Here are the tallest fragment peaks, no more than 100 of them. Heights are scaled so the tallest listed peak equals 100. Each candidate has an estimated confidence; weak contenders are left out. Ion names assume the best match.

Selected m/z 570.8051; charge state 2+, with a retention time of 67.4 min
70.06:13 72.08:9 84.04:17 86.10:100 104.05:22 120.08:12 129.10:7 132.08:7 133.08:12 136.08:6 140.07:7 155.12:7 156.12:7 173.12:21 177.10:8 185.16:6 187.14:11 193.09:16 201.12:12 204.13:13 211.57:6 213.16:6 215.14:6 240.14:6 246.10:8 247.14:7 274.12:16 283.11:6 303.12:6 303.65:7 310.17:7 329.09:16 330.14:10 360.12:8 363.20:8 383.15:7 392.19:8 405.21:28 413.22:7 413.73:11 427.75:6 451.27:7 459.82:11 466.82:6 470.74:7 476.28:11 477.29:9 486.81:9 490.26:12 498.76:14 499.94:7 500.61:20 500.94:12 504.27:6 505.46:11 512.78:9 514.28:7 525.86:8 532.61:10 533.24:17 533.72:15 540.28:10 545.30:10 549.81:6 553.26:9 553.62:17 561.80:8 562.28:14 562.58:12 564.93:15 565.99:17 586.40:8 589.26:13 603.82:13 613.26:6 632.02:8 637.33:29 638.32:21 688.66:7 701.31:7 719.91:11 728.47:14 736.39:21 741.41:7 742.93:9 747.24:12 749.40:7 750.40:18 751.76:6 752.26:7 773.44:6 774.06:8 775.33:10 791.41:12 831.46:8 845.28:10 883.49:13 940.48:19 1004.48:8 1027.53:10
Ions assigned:
y4: 490.26
y5 +F: 637.33
y6 +V: 736.39
y8 +GF: 940.48
y8 2+: 470.74
y9 +S: 1027.53
b2 +LS: 201.12
b4 +GF: 405.21
b5 +V: 504.27
b7 +FV: 750.40
y5-H2O 2+: 310.17
b3-H2O: 240.14
a2: 173.12
parent-H2O 2+: 561.80
immonium V: 72.08
immonium E-H2O: 84.04
immonium L/I: 86.10
immonium F: 120.08
Candidate peptides: {"LSGFVFVSER": "99%"}
Modified residues: none | Elemental formula: C53H81N13O15 | Mass error: -1.6 ppm | Intensity explained: 30% | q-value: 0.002 | Protein match: Protein TolB (L484_023906, W9RDL6) | Peptide ends: one end was not made by the enzyme

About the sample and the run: Sample: Morus alba. Morus alba cell suspension cultures were elicited with methyl-beta-cyclodextrin plus methyl jasmonate to study stilbene biosynthesis. Elicited and control cultures were sampled over a time course, and label-free proteomics was run at 24, 48 and 72 hours alongside RNA-seq used to reannotate the genome. Experimental condition: material: suspension culture cells; extract: total protein, phenol extraction, tryptic digest. Proteins were proteolysed with trypsin. Recorded with CID fragmentation (instrument: 6550 iFunnel Q-TOF LC/MS).